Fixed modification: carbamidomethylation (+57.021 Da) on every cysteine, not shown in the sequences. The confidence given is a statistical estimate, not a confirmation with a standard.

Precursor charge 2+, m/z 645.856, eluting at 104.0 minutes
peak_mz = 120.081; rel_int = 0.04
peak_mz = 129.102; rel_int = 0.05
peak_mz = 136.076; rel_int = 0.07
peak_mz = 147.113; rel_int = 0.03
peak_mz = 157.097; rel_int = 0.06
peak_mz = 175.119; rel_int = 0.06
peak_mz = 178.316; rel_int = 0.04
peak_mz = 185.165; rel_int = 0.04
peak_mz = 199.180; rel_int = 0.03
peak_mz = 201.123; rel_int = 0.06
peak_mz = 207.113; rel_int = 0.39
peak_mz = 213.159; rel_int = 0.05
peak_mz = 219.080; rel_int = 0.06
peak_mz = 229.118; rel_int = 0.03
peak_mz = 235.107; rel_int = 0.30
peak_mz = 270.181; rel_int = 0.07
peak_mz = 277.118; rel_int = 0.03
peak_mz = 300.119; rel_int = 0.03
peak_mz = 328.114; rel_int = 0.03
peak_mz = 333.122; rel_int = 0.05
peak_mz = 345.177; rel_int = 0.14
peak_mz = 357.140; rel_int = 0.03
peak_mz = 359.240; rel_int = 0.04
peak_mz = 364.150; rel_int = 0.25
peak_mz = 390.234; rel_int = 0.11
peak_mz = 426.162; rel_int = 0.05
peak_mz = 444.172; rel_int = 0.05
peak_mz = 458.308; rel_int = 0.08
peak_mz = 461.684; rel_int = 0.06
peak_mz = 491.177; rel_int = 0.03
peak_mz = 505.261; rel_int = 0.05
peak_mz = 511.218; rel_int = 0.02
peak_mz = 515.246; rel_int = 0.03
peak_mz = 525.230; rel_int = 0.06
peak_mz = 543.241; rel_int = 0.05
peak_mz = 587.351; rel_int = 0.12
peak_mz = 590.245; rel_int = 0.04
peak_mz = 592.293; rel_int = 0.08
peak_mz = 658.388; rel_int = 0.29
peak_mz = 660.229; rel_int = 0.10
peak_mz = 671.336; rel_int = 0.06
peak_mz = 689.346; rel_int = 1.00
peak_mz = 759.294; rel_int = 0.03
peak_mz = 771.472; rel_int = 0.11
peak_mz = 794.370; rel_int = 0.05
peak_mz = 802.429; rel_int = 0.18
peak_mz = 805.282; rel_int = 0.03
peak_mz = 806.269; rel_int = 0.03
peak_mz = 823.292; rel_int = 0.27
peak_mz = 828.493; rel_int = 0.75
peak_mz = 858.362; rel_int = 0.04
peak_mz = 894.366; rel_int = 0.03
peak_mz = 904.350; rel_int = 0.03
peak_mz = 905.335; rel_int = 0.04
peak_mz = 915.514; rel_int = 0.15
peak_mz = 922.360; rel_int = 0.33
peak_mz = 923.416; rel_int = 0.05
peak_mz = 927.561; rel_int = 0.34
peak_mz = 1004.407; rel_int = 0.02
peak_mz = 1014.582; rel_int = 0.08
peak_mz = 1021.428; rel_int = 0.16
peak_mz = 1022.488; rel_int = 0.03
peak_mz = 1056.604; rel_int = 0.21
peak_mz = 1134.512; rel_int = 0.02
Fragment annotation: y1 +R at 175.119, y3 +AI at 359.240, y4 +V at 458.308, y5 +E at 587.351, y6 +A at 658.388, y7 +L at 771.472, y8 +G at 828.493, y9 +V at 927.561, y10 +E at 1056.604, b2 +SF at 235.107, b3 +E at 364.150, a2 at 207.113, internal VG-28 at 129.102, internal VG at 157.097, internal EV-28 at 201.123, internal EV at 229.118, internal VGL at 270.181, internal FE at 277.118, Imm-F at 120.081
Interpretation: SFEVGLAEVAIR
Match confidence: confident
Competing matches: nothing close
Mods: none
Theoretical neutral mass: 1289.6980 Da
Measured neutral mass: 1289.697 Da
Stretches of unproven order: S1-F2, A10-I11
Probably mixed in: M[+15.9949]ANPDDYVVLIPSDGSVK (3+, m/z 645.98): y1 at 147.113, b2 at 219.080, b3 at 333.122, y4 at 390.234, y5 at 505.261, y6 at 592.293, b6 at 660.229, y7 at 689.346, y8 at 802.429, b7 at 823.292, y9 at 915.514, b8 at 922.360, y10 at 1014.582, b9 at 1021.428, b10 at 1134.512

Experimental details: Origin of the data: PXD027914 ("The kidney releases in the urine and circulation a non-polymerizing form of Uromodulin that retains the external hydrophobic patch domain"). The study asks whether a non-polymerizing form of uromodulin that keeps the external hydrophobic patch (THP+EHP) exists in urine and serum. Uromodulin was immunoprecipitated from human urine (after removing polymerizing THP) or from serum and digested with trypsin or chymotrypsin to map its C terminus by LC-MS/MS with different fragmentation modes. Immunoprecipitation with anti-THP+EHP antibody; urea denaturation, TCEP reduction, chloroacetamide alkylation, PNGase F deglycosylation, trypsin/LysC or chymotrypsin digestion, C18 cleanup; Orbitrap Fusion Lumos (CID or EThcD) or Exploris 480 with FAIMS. Sample details: organism: Homo sapiens; method: Orbitrap Fusion Lumos, trypsin digest, EThcD. Digestion protease: trypsin. For these spectra the fragmentation method was HCD.